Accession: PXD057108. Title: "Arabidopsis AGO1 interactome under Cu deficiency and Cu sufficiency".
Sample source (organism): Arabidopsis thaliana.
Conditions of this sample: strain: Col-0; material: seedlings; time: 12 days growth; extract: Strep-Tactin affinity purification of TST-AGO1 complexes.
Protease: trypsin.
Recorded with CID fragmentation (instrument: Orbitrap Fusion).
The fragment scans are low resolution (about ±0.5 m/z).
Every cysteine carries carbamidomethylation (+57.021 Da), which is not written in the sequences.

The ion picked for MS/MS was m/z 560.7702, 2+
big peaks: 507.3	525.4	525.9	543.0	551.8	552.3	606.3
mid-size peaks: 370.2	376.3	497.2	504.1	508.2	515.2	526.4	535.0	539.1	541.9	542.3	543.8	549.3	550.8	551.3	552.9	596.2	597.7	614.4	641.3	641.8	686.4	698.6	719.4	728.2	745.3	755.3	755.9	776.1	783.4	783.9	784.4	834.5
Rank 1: DGNDLVMTQK
Chance of being right: 99%
Elemental formula: C45H77N13O18S; Share of listed intensity explained: 32%; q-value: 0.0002; Order not fixed by the main ion series: D1-N3, T8-K10
Fragment matches:
- y3+, 376.3
- b5-H2O+, 497.2
- y4+, 507.3
- y4+ isotope, 508.2
- b5+, 515.2
- parent-H2O++, 551.8
- b6-H2O+, 596.2
- y5+, 606.3
- b6+, 614.4
- y6+, 719.4
- b7-NH3+, 728.2
- b7+, 745.3
- y7+, 834.5